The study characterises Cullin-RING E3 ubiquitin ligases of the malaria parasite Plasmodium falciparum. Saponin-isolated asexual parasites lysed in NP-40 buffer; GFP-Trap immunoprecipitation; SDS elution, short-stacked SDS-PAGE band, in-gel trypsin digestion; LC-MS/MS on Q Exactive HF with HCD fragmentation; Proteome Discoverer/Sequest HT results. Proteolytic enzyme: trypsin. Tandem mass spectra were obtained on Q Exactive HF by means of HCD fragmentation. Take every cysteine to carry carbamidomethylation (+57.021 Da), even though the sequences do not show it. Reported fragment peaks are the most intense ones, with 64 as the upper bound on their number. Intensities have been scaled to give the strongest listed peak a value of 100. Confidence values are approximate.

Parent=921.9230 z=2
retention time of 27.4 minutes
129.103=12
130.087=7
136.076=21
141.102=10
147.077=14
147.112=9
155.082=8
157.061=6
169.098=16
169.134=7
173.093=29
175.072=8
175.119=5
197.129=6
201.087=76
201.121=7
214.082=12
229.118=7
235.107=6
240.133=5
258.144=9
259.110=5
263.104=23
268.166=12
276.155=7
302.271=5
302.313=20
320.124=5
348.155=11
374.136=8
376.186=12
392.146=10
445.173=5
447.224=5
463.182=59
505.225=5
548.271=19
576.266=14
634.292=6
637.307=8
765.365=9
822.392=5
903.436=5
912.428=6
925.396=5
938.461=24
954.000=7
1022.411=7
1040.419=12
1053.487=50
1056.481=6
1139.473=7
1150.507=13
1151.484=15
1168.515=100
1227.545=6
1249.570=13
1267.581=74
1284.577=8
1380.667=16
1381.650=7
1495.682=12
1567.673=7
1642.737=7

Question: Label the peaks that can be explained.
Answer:
- y1 +K, 147.112
- y2 +E, 276.155
- y7, 938.461
- y8 +D, 1053.487
- y9 +N(+0.98), 1168.515
- y10 +V, 1267.581
- y10²⁺, 634.292
- y11 +I, 1380.667
- y12 +D, 1495.682
- y13 +F, 1642.737
- b2 +AE, 201.087
- b3 +F, 348.155
- b4 +D, 463.182
- b5 +I, 576.266
- b13, 1567.673
- y1-H2O, 129.103
- y1-NH3, 130.087
- y2-H2O, 258.144
- y9-H2O, 1150.507
- y9-NH3, 1151.484
- y10-H2O, 1249.570
- b4-H2O, 445.173
- a2, 173.093
- a5, 548.271
- internal-DI-CO, 201.121
- internal-DI, 229.118
- internal-FD-CO, 235.107
- internal-FD, 263.104
- internal-EFD-H2O, 374.136
- internal-FDI, 376.186
- internal-EFD, 392.146
- internal-EFDI, 505.225

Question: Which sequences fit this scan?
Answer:
- AEFDIVN(+0.98)DFTREEEK [99%]

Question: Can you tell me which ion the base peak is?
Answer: m/z 1168.515: y9, the last 9 residues (NDFTREEEK), charge 1+.

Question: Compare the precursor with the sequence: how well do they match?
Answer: Since the calculated m/z is 921.9232, the error works out to -0.3 ppm.

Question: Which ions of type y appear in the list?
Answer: y1, y2, y7, y8, y9, y10, y11, y12 and y13.

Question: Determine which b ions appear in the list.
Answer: b2, b3, b4, b5 and b13.